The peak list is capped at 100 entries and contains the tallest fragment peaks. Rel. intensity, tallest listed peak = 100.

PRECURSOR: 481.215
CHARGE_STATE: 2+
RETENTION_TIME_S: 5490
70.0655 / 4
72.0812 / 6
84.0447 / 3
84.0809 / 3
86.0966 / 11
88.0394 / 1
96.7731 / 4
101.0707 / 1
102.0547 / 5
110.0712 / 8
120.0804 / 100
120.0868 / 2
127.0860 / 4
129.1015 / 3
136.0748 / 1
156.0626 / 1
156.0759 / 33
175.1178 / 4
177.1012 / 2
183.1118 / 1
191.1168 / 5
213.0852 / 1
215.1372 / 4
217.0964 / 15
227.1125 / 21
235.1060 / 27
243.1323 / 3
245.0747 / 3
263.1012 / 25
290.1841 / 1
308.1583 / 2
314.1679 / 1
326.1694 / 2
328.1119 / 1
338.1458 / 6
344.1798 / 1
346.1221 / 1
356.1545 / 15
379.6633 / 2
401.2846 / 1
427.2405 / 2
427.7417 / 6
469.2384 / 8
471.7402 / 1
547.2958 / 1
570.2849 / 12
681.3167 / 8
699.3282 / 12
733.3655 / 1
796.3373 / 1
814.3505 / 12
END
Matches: {"FDETIEAH": "99%"}
Elemental formula: C42H60N10O16
Theoretical neutral mass: 960.4189 Da
Bonds covered: 7 of 7
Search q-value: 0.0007
Observed mass: 960.415 Da
Specificity: one end was not made by the enzyme
Order not shown by the fragments: none
What each peak is: Imm-E-H2O 84.0447, Imm-L/I 86.0966, Imm-D 88.0394, Imm-E 102.0547, Imm-H 110.0712, Imm-F 120.0804, y1+ 156.0759, internal TI 215.1372, y2+ 227.1125, a2+ 235.1060, internal IE 243.1323, internal DE 245.0747, b2+ 263.1012, internal IEA 314.1679, internal ETI-H2O 326.1694, internal DET-H2O 328.1119, y3-H2O+ 338.1458, internal ETI 344.1798, internal DET 346.1221, y3+ 356.1545, y4+ 469.2384, y5+ 570.2849, y6-H2O+ 681.3167, y6+ 699.3282, y7-H2O+ 796.3373, y7+ 814.3505

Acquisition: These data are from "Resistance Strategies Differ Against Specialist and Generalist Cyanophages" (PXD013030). The peptides come from proteins digested with trypsin. The instrument in this experiment was Q Exactive; ions were fragmented by HCD.